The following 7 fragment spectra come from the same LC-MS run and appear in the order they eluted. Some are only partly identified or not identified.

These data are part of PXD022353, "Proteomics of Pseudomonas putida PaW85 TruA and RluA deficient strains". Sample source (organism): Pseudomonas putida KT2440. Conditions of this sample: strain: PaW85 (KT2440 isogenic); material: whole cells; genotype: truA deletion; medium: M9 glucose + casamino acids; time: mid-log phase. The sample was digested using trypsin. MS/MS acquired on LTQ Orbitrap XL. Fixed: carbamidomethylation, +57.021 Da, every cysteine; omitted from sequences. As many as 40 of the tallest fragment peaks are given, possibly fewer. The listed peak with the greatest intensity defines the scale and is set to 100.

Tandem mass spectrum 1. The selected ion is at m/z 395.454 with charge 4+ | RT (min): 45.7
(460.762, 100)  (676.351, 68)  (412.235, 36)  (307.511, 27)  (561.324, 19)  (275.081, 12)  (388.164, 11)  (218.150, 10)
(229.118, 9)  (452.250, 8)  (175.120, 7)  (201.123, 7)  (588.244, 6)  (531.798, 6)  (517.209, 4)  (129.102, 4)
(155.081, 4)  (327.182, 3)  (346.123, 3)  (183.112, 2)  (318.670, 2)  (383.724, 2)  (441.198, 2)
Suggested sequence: CNIEAAPGIHGQRR
Probability correct: 99%
Could also be: none in contention
Calculated monoisotopic mass: 1577.7845 Da | Neutral mass: 1577.787 Da
Peaks accounted for: int PG (155.08); y1 (175.12); b2 (275.08); y8+++ (307.51); y5-NH3++ (318.67); y5++ (327.18); y6++ (383.72); b3 (388.16); y7++ (412.24); y8-NH3++ (452.25); y8++ (460.76); b4 (517.21); y10++ (531.80); b5 (588.24)

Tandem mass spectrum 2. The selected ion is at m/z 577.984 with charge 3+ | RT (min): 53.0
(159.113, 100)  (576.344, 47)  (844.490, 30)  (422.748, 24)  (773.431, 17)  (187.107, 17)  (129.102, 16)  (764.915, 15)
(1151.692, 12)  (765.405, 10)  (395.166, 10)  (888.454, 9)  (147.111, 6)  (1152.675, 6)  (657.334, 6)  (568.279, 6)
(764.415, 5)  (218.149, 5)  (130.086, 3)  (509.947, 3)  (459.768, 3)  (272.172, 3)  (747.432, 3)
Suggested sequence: SVQEHPPLPSKNTVAK
Probability correct: 90%
Could also be: none in contention
Calculated monoisotopic mass: 1730.9315 Da | Neutral mass: 1730.930 Da
Peaks accounted for: y1-H2O (129.10); y1-NH3 (130.09); y1 (147.11); y3++ (159.11); b2 (187.11); y2 (218.15); int QEH (395.17); y8++ (422.75); y11++ (576.34); y7 (747.43); y14-H2O++ (764.42); y14-NH3++ (764.92); y14++ (773.43); y8 (844.49); b8 (888.45); y11 (1151.69)

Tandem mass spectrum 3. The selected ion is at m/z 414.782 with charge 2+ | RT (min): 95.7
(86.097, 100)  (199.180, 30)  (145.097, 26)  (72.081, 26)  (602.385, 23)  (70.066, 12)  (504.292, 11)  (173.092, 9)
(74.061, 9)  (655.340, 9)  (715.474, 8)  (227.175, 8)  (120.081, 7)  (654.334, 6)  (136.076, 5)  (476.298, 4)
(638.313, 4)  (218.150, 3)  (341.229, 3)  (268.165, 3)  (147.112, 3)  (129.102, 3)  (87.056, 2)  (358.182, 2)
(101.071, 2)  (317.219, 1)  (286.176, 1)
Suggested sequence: ILATLVAK
Probability correct: 98%
Could also be: none in contention
Calculated monoisotopic mass: 827.5480 Da | Neutral mass: 827.549 Da
Peaks accounted for: imm. V (72.08); imm. T (74.06); imm. L/I (86.10); y1-H2O (129.10); int AT-CO (145.10); y1 (147.11); int AT (173.09); a2 (199.18); y2 (218.15); b2 (227.18); int LAT-H2O (268.17); int LAT (286.18); y3 (317.22); y6 (602.39); y7 (715.47)

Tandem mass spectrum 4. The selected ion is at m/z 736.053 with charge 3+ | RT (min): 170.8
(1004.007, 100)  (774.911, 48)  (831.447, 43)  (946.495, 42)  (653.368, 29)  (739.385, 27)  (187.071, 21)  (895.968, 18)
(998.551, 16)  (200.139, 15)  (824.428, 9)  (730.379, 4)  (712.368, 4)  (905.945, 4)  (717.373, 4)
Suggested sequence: AKDTELAGDAFSRLESGVALR
Probability correct: 90%
Could also be: none in contention
Calculated monoisotopic mass: 2205.1390 Da | Neutral mass: 2205.137 Da
Peaks accounted for: int DA (187.07); b2 (200.14); y12++ (653.37); y20+++ (712.37); parent-NH3+++ (730.38); y14++ (739.39); y15++ (774.91); y16++ (831.45); y17++ (895.97); y18++ (946.50); y19++ (1004.01)

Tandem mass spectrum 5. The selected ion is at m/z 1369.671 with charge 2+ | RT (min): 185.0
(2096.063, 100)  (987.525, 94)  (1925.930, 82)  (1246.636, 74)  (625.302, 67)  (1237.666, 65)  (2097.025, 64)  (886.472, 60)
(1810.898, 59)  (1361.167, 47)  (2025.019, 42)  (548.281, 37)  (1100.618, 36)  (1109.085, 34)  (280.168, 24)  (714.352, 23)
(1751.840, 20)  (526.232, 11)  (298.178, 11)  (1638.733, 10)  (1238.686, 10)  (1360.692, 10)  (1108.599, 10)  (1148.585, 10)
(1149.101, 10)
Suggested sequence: DMPVTVAVDSNGESVHITGPALWQSK
Probability correct: 45%
Could also be: DMPVTVAVDSNGESVHITGPAIWQSK, probability 45%
Neutral mass: 2737.327 Da
Peaks accounted for (first sequence): int PVT-H2O (280.17); int PVT (298.18); b5-H2O (526.23); y4 (548.28); b6-H2O (625.30); b7 (714.35); y8 (886.47); y9 (987.53); y10 (1100.62); y22++ (1148.59); y11 (1237.67); y24++ (1246.64); parent-H2O++ (1360.69); parent-NH3++ (1361.17); b16 (1638.73); b17 (1751.84); y17 (1810.90); y18 (1925.93); y19 (2025.02); y20 (2096.06)

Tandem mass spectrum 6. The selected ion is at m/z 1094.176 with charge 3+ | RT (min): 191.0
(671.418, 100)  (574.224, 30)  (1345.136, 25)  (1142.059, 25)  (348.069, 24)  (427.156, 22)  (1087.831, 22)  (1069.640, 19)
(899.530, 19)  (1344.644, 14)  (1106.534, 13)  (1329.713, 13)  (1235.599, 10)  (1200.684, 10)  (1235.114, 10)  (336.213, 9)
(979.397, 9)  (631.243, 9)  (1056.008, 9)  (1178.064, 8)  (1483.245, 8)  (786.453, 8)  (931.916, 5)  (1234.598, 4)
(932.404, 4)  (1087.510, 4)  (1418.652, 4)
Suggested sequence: NGSGNYGYNAATGEYGDM(+15.99)IEMGILDPAKVTR
Probability correct: 90%
Could also be: none in contention
Calculated monoisotopic mass: 3279.4812 Da | Neutral mass: 3279.506 Da
Peaks accounted for: y6++ (336.21); y6 (671.42); y7 (786.45); y8 (899.53); y19++ (1056.01); y10 (1069.64); y20++ (1106.53); y21++ (1142.06); y11 (1200.68); y23++ (1234.60); y12 (1329.71); y25++ (1344.64); y25++ M+1 (1345.14)

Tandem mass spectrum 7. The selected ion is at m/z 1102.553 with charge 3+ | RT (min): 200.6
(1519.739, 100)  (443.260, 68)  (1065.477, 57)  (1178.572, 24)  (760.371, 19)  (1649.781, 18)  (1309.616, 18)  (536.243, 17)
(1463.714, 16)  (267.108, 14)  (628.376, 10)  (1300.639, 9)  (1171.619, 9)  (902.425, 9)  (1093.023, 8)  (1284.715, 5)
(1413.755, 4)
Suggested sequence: DVSKVVIDESVIEGTSQPLMIYENSEPQAK
Probability correct: 90%
Could also be: none in contention
Calculated monoisotopic mass: 3304.6385 Da | Neutral mass: 3304.637 Da
Peaks accounted for: y4 (443.26); b6 (628.38); y13++ (760.37); y8 (902.43); y9 (1065.48); b11 (1171.62); y10 (1178.57); b12 (1284.72); y11 (1309.62); b13 (1413.76); y13 (1519.74)